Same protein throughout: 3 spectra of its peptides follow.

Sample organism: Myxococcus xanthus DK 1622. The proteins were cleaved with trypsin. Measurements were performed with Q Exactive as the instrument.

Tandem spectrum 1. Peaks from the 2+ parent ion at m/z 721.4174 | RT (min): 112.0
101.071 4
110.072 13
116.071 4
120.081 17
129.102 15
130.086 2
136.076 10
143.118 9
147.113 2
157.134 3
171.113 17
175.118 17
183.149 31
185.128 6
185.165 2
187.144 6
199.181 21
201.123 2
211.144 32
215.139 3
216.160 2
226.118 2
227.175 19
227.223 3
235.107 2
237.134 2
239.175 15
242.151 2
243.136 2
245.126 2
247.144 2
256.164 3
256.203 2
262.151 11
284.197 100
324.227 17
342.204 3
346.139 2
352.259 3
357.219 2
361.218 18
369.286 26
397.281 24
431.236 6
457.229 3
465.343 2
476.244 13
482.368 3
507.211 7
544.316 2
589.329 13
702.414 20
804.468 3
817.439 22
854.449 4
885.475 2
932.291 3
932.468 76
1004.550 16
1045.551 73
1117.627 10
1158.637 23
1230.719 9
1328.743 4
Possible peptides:
* LGLLIDDLLDVSR	99%
Marked peaks: 143.118 -> a2, 171.113 -> b2, 175.118 -> y1, 199.181 -> int(LL-CO), 227.175 -> int(LL), 245.126 -> y2-NH3, 256.203 -> a3, 262.151 -> y2, 284.197 -> b3, 342.204 -> int(LID), 361.218 -> y3, 369.286 -> a4, 397.281 -> b4, 457.229 -> int(LIDD), 476.244 -> y4, 589.329 -> y5, 702.414 -> y6, 817.439 -> y7, 932.468 -> y8, 1045.551 -> y9, 1158.637 -> y10, 1328.743 -> y12

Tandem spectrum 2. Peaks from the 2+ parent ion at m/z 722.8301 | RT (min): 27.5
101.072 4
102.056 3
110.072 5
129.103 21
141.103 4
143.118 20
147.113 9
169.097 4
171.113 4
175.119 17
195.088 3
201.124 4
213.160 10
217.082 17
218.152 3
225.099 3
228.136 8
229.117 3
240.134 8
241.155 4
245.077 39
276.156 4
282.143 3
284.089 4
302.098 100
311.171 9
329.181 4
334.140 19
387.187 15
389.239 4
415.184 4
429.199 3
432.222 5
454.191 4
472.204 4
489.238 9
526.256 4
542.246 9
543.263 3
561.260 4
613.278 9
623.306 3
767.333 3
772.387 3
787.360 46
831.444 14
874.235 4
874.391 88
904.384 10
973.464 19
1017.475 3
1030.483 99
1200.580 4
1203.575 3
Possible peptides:
* DEGIGVSPEEQER	99%
Marked peaks: 101.072 -> imm. Q, 102.056 -> imm. E, 143.118 -> int(GI-CO), 171.113 -> int(GI), 175.119 -> y1, 217.082 -> a2, 228.136 -> int(GIG), 245.077 -> b2, 284.089 -> b3-H2O, 302.098 -> b3, 387.187 -> a4, 415.184 -> b4, 432.222 -> y3, 454.191 -> b5-H2O, 472.204 -> b5, 561.260 -> y4, 787.360 -> y6, 874.391 -> y7, 973.464 -> y8, 1030.483 -> y9, 1200.580 -> y11

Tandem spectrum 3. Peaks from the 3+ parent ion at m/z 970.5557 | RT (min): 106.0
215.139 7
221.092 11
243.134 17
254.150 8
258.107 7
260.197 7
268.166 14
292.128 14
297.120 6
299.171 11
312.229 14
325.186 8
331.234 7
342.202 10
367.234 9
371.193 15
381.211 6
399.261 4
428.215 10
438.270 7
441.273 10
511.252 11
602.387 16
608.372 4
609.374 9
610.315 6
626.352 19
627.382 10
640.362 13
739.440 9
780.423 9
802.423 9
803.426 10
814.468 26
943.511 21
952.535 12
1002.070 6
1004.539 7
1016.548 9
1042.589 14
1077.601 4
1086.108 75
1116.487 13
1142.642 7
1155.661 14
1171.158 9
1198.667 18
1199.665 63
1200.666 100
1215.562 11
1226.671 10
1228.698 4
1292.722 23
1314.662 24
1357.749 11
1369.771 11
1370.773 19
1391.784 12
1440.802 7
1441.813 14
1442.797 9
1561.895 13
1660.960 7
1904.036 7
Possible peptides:
* VVLEQGLPAVGADVGLVHLVEPDGTLALK	90%
Marked peaks: 260.197 -> y2, 268.166 -> int(GLP), 299.171 -> int(QGL), 312.229 -> b3, 325.186 -> int(PAVG), 331.234 -> y3, 342.202 -> int(VLE), 371.193 -> int(LEQ), 399.261 -> int(TLAL), 428.215 -> int(LEQG), 441.273 -> b4, 511.252 -> int(PAVGAD), 602.387 -> y6, 626.352 -> b6, 739.440 -> b7, 814.468 -> y8, 943.511 -> y9, 952.535 -> y19²⁺, 1002.070 -> y20²⁺, 1042.589 -> y10, 1077.601 -> y22-NH3²⁺, 1086.108 -> y22²⁺, 1142.642 -> y23²⁺, 1155.661 -> y11, 1171.158 -> y24²⁺, 1226.671 -> y25-NH3²⁺, 1292.722 -> y12, 1391.784 -> y13, 1561.895 -> y15, 1660.960 -> y16, 1904.036 -> y19

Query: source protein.
histidine kinase (MXAN_7398, Q1CVR8).

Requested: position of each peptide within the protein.
VVLEQGLPAVGADVGLVHLVEPDGTLALK (224-252), LGLLIDDLLDVSR (829-841), DEGIGVSPEEQER (932-944).

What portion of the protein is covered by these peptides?
Residue count: 55 covered of 999 total (6%).